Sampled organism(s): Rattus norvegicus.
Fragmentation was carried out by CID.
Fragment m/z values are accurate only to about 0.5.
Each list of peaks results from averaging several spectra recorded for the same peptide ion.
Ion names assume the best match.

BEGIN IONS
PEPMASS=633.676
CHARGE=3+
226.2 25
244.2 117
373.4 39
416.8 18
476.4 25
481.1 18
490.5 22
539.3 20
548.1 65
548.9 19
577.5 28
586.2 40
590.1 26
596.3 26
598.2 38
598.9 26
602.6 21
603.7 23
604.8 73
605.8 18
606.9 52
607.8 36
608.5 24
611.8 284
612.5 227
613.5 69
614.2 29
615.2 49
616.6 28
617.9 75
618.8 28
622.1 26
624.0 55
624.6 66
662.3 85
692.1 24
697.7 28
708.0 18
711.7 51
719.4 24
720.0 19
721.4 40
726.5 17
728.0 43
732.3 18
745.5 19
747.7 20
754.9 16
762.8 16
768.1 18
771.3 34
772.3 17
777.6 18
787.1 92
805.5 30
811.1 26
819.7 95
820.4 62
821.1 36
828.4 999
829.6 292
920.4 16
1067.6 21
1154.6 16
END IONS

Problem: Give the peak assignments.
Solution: y2 244.2, y7 805.5, y8 920.4, y9 1067.6, y10 1154.6, b6^2 373.4, b8^2 490.5, b9^2 548.1, b11^2 662.3, b14^2 828.4, y2-H2O 226.2, b14-H2O^2 819.7

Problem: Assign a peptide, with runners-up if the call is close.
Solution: KRPIHLSFDIDAFDPK
Estimated probability: 99%

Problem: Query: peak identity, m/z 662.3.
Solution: That peak, m/z 662.3, is b11^2: the first 11 residues (KRPIHLSFDID), charge 2+.

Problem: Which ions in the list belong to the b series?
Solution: b6, b8, b9, b11 and b14.